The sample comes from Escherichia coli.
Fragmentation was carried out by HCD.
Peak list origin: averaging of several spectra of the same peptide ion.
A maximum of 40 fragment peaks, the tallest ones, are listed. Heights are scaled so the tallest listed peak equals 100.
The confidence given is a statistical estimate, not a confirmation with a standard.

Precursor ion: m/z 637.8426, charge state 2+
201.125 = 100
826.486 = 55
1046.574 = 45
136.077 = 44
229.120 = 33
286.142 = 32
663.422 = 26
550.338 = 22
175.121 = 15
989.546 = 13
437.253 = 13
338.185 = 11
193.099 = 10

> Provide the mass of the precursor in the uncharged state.
Computed: 1273.671 Da. Method: (m/z − 1.00728) × 2.

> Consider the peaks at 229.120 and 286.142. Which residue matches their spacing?
That is a gap of 57.022, so it matches glycine (G) (residue mass 57.021).

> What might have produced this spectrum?
1. DLGYYLLVYR (99%)

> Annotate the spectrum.
Y immonium at 136.08; y1 at 175.12; a2 at 201.13; b2 at 229.12; b3 at 286.14; y2 at 338.19; y3 at 437.25; y4 at 550.34; y5 at 663.42; y6 at 826.49; y7 at 989.55; y8 at 1046.57

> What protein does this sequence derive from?
Lipopolysaccharide core heptose(II) kinase WaaY (waaY, P27240), residues 207 to 216.